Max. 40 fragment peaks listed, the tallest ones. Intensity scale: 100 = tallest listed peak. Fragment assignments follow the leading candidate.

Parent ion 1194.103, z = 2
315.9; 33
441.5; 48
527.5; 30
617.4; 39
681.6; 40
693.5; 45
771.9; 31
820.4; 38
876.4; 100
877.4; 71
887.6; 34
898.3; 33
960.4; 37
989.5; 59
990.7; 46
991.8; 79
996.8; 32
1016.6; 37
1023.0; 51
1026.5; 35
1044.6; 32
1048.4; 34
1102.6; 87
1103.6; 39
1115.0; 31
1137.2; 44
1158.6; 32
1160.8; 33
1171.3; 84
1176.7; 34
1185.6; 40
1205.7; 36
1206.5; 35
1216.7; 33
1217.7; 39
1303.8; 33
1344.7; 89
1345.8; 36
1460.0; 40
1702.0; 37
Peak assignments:
| m/z | ion |
|---|---|
| 617.4 | y(6) |
| 876.4 | y(9) +GSD |
| 989.5 | y(10) +L |
| 1102.6 | y(11) +L |
| 1344.7 | y(13) +EL |
| 1026.5 | b(9)-NH3 |
| 877.4 | y(9) 13C |
| 990.7 | y(10) 13C |
| 1103.6 | y(11) 13C |
| 1345.8 | y(13) 13C |
Putative IDs: {"IETPVM[+15.9949]ENLELLLGSDGGENLK": "90%"}
Chemical formula: C102H171N25O38S | Calculated monoisotopic mass: 2386.1938 Da | Matched intensity: 34% | Measured neutral mass: 2386.191 Da | Residues whose order the peaks leave open: I1-L9, E10-L11, G14-D16, G17-K22

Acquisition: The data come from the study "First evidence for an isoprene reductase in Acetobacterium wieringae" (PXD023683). Conditions of this sample: organism: enrichment culture (Acetobacterium wieringae and Comamonas sp.); material: cells; medium: H2/bicarbonate minimal medium; treatment: no isoprene; time: 10 days. Protein digestion was performed with trypsin. Instrument and fragmentation method: Orbitrap Fusion Lumos, HCD. Fragments were measured at unit resolution, so match them within 0.5 m/z.